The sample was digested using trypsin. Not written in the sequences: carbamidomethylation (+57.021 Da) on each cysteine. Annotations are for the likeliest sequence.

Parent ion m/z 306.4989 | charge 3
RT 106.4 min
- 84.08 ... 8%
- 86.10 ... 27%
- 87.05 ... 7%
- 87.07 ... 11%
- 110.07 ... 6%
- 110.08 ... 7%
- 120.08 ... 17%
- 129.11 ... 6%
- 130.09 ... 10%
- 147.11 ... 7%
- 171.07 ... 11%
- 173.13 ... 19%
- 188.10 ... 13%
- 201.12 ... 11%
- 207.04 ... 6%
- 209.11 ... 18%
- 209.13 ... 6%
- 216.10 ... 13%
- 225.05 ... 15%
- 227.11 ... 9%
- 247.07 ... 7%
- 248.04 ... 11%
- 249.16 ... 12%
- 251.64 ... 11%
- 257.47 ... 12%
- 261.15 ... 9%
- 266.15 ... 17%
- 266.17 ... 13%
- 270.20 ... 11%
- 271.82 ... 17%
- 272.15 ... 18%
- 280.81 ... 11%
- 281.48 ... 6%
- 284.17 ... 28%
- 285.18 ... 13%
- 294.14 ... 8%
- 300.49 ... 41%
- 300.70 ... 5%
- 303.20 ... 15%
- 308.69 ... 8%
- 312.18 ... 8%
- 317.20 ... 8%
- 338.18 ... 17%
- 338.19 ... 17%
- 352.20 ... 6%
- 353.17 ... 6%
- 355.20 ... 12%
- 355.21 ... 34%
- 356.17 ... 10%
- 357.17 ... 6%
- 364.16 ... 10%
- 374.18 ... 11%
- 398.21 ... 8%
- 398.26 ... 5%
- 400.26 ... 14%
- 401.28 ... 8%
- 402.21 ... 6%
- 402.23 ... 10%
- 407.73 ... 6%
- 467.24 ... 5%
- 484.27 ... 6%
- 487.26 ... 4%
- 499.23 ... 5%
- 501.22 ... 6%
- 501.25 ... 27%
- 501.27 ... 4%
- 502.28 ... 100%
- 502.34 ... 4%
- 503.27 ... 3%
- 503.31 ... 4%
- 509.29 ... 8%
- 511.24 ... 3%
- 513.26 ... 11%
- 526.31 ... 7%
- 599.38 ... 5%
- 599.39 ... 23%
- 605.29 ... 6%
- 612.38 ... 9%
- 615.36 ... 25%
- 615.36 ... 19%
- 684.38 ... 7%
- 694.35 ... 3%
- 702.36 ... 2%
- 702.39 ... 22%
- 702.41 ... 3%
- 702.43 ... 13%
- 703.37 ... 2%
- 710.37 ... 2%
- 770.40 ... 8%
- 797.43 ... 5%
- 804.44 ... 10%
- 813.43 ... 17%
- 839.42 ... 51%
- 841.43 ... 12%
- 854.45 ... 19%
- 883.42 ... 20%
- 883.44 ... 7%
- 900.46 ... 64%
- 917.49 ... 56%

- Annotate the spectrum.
  147.11 = y1 +K; 284.17 = y2 +H; 355.21 = y3 +A; 502.28 = y4 +F; 251.64 = y4(2+); 615.36 = y5 +I; 702.39 = y6 +S; 684.38 = y6-H2O; 398.21 = b4-H2O; 188.10 = a2; 300.49 = p-H2O(3+); 110.07 = imm(H); 120.08 = imm(F)

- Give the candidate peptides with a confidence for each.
  NTSIFAHK
Reliability: confident
Alternatives: none close

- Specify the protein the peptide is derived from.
  COG3014 family protein (HG562_00110, A0AAE7PKV9, Helicobacter pylori), residues 389 to 396 (other genes whose proteins hold it: 29).

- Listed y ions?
  y1, y2, y3, y4, y5 and y6.